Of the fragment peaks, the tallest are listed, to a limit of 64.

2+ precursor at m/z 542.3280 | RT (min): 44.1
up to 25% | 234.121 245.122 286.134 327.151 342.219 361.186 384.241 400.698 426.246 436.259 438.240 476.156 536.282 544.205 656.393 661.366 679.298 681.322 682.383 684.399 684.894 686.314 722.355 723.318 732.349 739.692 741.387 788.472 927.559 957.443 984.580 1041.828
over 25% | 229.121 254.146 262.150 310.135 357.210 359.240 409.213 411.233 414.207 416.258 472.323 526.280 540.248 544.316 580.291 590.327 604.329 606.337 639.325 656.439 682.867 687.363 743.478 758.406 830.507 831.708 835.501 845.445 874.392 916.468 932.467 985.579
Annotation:
mz,ion
359.240,y3
472.323,y4
656.439,y6
743.478,y7
830.507,y8
927.559,y9
984.580,y10
254.146,b3
985.579,y10 isotope
Likeliest peptide: VGPSSLALLAR
Conf.: 0.99
Elemental formula: C48H86N14O14 | Precursor mass error: -3.1 ppm | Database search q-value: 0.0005 | Residues the ladder does not order: L6-A7, L9-R11

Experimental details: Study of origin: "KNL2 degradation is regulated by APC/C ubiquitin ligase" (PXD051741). Material from Arabidopsis thaliana was analysed. Recorded for this sample: extract: IgG bead affinity purification, in-gel tryptic digest. The peptides result from digestion with trypsin. Instrument used: maXis.